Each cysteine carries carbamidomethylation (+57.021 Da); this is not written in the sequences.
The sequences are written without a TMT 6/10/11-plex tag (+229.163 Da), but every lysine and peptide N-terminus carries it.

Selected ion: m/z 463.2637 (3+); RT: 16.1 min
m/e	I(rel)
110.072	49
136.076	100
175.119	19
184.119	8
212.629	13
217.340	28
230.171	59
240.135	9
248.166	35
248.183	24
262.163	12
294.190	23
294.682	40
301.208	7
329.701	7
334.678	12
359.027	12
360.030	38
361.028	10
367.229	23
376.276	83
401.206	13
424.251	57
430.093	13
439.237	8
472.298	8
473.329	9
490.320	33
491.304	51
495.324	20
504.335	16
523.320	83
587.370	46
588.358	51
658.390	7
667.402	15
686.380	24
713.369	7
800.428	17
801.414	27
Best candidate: FPLDYM(+15.99)K
How sure: 0.90
Runners-up: none found
Modified residues: oxidation on M6
Molecular formula: C60[13C]8H104N10[15N]2O16S
Precursor error: +5.0 ppm
Bond coverage: 4 of 6
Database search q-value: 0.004
Observed mass: 1386.769 Da
Peptide ends: one end was not made by the enzyme
Order taken from the database: F1-L3
Assigned peaks: imm(Y) 136.076 | cleaved tag 230.171 | y2++ 262.163 | y1 376.276 | y4++ 401.206 | y2 523.320 | b3 587.370 | y3 686.380 | y4 801.414

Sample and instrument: Biological source: Rattus norvegicus. Sample details: material: adenohypophysis; multiplexed conditions: negative control and GnRH (gonadorelin) treated. Protease used: trypsin. Mass spectrometer: Q Exactive HF. Fragmentation method: HCD.